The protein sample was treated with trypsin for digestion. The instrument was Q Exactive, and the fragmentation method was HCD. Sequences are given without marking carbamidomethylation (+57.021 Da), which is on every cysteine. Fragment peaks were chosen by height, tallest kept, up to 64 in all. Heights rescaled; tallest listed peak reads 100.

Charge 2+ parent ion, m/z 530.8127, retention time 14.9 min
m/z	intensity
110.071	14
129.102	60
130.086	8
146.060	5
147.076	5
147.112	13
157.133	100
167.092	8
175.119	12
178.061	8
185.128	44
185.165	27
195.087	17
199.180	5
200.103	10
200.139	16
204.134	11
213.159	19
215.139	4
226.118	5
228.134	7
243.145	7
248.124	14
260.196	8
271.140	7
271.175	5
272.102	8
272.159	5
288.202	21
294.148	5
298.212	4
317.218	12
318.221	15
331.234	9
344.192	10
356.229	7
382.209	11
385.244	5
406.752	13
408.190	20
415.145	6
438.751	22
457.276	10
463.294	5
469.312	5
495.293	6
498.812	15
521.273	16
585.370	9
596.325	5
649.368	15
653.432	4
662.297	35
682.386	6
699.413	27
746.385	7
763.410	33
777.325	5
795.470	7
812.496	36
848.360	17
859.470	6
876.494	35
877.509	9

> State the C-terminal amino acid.
Lysine, K.

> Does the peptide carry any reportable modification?
Yes, it bears oxidation on M8.

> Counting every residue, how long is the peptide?
Peptide length = 9 residues.

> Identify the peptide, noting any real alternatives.
AIINKINM[+15.9949]K
Probability: 99%
Close rivals: n/a

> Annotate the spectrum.
147.11 y1, 294.15 y2, 408.19 y3, 521.27 y4, 649.37 y5, 763.41 y6, 382.21 y6++, 876.49 y7, 438.75 y7++, 495.29 y8++, 185.13 b2, 298.21 b3, 653.43 b6, 129.10 y1-H2O, 130.09 y1-NH3, 344.19 y3-CH4SO, 457.28 y4-CH4SO, 585.37 y5-CH4SO, 699.41 y6-CH4SO, 746.39 y6-NH3, 812.50 y7-CH4SO, 859.47 y7-NH3, 406.75 y7-CH4SO++, 463.29 y8-CH4SO++, 157.13 a2, 498.81 precursor-CH4SO++, 356.23 internal INK, 469.31 internal IINK

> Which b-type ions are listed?
b2, b3 and b6.

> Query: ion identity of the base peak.
The identity of the m/z 157.133 peak is a2: the first 2 residues (AI), charge 1+, minus CO.

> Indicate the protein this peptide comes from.
Medium-chain acyl-CoA ligase ACSF2, mitochondrial (ACSF2, Q96CM8), residues 394 to 402.